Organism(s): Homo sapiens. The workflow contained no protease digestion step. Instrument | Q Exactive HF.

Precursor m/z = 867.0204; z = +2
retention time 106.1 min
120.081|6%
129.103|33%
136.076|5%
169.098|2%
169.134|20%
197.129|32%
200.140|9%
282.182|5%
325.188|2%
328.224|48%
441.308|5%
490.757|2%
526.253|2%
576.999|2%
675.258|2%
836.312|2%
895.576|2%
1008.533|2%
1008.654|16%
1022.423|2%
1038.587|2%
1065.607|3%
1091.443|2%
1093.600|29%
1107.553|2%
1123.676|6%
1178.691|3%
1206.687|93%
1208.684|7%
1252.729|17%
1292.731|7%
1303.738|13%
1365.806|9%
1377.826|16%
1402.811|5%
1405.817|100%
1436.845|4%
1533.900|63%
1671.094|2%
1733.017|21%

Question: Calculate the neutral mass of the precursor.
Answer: Evaluating 2 × (m/z − 1.00728) gives 1732.026 Da.

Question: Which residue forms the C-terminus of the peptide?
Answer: It is leucine or isoleucine (L/I).

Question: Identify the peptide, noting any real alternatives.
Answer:
#1 AKPALEDLRQGLLPVL [secure, 99%]

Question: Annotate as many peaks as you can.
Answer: y3 = 328.224, y4 = 441.308, y8 = 895.576, y9 = 1008.654, y10 = 1123.676, y11 = 1252.729, y12 = 1365.806, y13 = 1436.845, y14 = 1533.900, b2 = 200.140, b12 = 1292.731, b13 = 1405.817, a13 = 1377.826, internal PA = 169.098, internal PV-CO = 169.134, internal PV = 197.129, internal PAL = 282.182, internal PALED = 526.253

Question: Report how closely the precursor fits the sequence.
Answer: +0.9 ppm, based on a calculated m/z of 867.0196.